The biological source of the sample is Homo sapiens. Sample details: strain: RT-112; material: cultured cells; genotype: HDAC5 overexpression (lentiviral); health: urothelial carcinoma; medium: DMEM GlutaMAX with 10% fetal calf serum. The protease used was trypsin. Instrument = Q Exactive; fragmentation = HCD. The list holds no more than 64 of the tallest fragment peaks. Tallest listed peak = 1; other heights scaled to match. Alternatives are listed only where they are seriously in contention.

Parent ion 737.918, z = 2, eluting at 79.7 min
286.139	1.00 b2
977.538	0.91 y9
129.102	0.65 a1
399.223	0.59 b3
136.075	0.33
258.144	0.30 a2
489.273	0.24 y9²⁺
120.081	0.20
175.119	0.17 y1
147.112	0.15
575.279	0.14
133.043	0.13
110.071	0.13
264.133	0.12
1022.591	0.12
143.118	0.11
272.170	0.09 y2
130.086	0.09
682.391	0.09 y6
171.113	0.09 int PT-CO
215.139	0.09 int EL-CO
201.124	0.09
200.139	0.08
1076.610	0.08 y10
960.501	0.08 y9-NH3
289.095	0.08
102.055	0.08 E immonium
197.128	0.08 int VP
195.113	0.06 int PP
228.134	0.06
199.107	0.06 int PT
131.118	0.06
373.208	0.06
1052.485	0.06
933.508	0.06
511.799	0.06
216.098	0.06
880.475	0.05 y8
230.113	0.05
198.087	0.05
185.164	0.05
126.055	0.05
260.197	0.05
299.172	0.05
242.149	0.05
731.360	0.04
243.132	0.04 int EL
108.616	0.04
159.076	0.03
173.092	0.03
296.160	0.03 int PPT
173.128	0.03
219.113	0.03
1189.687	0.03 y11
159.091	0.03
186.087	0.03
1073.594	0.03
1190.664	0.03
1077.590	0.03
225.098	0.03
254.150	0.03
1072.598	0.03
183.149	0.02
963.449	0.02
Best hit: [+57.0215]-VELVPPTPAEIPR
Match confidence: 70%
Close rivals: anything else, 30%
Measured neutral mass: 1473.821 Da